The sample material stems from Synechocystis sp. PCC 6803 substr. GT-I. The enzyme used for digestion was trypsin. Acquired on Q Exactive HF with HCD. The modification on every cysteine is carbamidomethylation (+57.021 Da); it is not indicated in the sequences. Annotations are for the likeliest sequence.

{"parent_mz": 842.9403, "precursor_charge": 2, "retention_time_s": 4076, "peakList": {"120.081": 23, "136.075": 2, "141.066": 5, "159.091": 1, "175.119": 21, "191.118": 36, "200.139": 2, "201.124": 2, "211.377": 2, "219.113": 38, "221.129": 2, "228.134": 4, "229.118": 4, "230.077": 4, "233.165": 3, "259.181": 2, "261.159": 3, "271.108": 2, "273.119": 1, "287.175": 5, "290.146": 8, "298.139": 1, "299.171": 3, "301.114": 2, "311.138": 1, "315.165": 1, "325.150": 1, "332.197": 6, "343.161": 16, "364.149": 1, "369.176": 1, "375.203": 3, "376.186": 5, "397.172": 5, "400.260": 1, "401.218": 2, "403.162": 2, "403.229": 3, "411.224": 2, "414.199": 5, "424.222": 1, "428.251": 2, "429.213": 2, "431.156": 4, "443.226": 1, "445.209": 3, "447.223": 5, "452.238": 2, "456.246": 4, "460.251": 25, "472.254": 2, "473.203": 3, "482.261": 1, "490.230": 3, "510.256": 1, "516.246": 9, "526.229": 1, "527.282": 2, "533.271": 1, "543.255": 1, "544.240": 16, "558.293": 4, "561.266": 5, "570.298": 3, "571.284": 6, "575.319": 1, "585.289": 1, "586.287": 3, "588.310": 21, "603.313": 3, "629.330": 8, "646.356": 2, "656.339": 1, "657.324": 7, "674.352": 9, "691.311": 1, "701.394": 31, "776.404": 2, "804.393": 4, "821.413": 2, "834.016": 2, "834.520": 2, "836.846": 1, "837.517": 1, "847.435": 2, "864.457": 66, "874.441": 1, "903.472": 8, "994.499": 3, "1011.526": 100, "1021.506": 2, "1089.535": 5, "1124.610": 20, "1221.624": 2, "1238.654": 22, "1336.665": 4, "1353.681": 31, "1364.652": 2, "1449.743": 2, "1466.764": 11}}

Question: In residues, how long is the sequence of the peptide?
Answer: The peptide has 14 residues.

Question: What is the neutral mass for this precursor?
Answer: Mass (neutral) 1683.866 Da, computed as (m/z − 1.00728) × 2.

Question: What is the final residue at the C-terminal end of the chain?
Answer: Arginine, R.

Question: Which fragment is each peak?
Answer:
175.12,y1
290.15,y2
403.23,y3
460.25,y4
588.31,y5
701.39,y6
864.46,y7
1011.53,y8
1124.61,y9
1238.65,y10
1353.68,y11
1466.76,y12
219.11,b2
332.20,b3
447.22,b4
561.27,b5
674.35,b6
821.41,b7
273.12,y2-NH3
443.23,y4-NH3
570.30,y5-H2O
571.28,y5-NH3
847.44,y7-NH3
424.22,y7-NH3(2+)
994.50,y8-NH3
1221.62,y10-NH3
1336.67,y11-NH3
1449.74,y12-NH3
429.21,b4-H2O
543.26,b5-H2O
544.24,b5-NH3
656.34,b6-H2O
657.32,b6-NH3
804.39,b7-NH3
191.12,a2
533.27,a5
646.36,a6
200.14,int. NL-CO
201.12,int. LD-CO
228.13,int. NL
229.12,int. LD
230.08,int. DN
233.17,int. FL-CO
261.16,int. FL
299.17,int. LQG
311.14,int. FY
343.16,int. LDN
375.20,int. NLF
376.19,int. FLD
414.20,int. QGID
456.25,int. LDNL
490.23,int. FLDN
120.08,immonium F
136.08,immonium Y

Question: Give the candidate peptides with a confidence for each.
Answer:
  AFLDNLFYLQGIDR (99%)

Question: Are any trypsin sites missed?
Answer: No missed sites.